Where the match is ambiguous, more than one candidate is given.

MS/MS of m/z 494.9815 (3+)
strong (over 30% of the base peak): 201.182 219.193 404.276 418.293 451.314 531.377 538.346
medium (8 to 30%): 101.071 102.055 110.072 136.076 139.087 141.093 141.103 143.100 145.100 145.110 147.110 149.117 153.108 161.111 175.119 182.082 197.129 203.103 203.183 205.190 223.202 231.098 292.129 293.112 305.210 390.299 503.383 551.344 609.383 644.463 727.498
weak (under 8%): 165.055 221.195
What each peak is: y1 = 451.314 | y2 = 538.346 | y3 = 609.383 | b1 = 418.293 | b2 = 531.377 | b3 = 644.463 | b4-18 = 727.498 | a1 = 390.299 | a2 = 503.383 | int(TE) = 231.098 | E immonium = 102.055 | tag ion = 305.210
Best candidate: (itraq8)-LILTEASK(itraq8)
Conf.: uncertain, 50%
Other possibilities: (itraq8)-IILTEASK(itraq8) (uncertain, 50%)
I/L variants: identical fragment masses.

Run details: Proteolysis was carried out with trypsin. Acquisition was done on Q Exactive.